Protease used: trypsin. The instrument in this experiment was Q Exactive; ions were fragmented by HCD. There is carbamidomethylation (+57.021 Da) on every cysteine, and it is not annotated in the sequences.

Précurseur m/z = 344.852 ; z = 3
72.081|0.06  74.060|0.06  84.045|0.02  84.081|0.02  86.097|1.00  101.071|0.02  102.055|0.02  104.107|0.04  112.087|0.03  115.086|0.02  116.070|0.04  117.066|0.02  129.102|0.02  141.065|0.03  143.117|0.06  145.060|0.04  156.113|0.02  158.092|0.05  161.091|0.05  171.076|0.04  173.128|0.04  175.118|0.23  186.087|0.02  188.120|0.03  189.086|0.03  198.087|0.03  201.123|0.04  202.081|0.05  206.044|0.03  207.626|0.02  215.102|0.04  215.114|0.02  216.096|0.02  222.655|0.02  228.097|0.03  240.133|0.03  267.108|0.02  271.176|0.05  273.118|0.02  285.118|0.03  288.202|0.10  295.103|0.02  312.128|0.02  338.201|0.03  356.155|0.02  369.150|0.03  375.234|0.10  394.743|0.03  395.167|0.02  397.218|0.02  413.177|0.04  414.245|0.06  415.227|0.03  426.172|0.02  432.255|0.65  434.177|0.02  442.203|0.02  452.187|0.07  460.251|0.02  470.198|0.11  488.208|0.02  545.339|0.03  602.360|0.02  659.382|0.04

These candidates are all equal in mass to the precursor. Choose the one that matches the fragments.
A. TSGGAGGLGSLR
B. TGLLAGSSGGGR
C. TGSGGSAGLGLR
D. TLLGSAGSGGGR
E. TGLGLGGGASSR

Answer: A, TSGGAGGLGSLR. Matched b and y ions: 10 for A, 1 for B, 2 for C, 1 for D and 1 for E.

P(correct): 99%
Assignments:
m/z 74.06: a1+
m/z 86.10: Imm-L/I
m/z 112.09: Imm-R-NH3
m/z 117.07: int SG-CO
m/z 145.06: int SG
m/z 158.09: y1-NH3+
m/z 161.09: a2+
m/z 171.08: b2-H2O+
m/z 173.13: int SL-CO
m/z 175.12: y1+
m/z 186.09: int GGA
m/z 188.12: y3++
m/z 189.09: b2+
m/z 201.12: int SL
m/z 202.08: int SGG
m/z 207.63: y4-H2O++
m/z 228.10: b3-H2O+
m/z 271.18: y2-NH3+
m/z 273.12: int SGGA
m/z 285.12: b4-H2O+
m/z 288.20: y2+
m/z 356.16: b5-H2O+
m/z 375.23: y3+
m/z 413.18: b6-H2O+
m/z 414.25: y4-H2O+
m/z 415.23: y4-NH3+
m/z 432.26: y4+
m/z 470.20: b7-H2O+
m/z 488.21: b7+
m/z 545.34: y5+
m/z 602.36: y6+
m/z 659.38: y7+